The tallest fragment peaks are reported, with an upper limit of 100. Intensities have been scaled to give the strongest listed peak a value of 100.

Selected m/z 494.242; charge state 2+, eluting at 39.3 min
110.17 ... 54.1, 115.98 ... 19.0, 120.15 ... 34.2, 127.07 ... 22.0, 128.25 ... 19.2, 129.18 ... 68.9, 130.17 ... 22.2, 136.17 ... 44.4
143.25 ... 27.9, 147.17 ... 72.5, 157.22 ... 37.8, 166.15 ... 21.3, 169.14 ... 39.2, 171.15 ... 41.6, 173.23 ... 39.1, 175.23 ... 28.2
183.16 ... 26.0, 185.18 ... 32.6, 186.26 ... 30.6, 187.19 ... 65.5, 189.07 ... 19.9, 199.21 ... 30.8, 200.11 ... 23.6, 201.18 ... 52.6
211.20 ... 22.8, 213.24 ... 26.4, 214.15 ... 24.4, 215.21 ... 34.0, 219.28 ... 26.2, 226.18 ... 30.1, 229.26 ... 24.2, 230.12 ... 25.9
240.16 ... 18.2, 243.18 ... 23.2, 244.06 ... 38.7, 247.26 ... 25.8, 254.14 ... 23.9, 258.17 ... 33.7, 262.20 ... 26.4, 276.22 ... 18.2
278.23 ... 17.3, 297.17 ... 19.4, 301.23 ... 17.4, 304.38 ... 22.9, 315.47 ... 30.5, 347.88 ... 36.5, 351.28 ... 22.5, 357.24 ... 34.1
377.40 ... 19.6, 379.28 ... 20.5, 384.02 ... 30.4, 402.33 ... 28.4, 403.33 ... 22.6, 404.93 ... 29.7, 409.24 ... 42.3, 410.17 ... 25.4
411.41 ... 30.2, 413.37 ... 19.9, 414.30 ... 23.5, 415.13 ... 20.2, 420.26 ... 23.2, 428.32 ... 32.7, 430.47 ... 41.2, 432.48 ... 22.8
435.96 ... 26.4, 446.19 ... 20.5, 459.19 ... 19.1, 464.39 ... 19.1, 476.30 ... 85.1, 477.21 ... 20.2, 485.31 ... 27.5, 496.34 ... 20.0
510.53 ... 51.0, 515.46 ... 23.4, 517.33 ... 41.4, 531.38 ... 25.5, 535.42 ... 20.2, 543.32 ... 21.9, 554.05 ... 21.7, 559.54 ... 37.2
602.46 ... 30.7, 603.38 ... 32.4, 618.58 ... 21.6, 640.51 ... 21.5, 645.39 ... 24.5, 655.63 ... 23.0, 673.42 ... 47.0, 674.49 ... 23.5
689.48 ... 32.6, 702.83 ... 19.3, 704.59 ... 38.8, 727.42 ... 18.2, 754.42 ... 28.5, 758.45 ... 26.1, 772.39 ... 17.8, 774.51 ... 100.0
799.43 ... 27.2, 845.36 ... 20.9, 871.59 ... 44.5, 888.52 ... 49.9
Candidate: VNTYTFDK 0.99
Formula: C45H66N10O15 | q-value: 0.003 | Protein: Peptide ABC transporter, periplasmic peptide-binding protein, putative (DR_0363, Q9RXF0) | Protein positions: 390-397 | Species: Deinococcus radiodurans | Neutral mass: 986.469 Da | Order not shown by the fragments: none
Identified fragments:
  147.17 y1
  262.20 y2
  409.24 y3
  510.53 y4
  673.42 y5
  774.51 y6
  888.52 y7
  129.18 y1-H2O
  297.17 b3-H2O
  485.31 p-H2O++
  120.15 imm. F
  136.17 imm. Y
  674.49 y5 M+1

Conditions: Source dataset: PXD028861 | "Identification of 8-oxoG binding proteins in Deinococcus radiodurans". The sample comes from Deinococcus radiodurans R1 = ATCC 13939 = DSM 20539. The sample: strain: R1 (ATCC 13939); material: whole-cell lysate; genotype: wild type; treatment: 8-oxoG-modified RNA bait; medium: TGY; time: harvested at OD600 0.8; extract: RNA affinity pull-down eluate. The proteins were cleaved with trypsin. The fragmentation method was HCD. The fragment scans are low resolution (about ±0.5 m/z).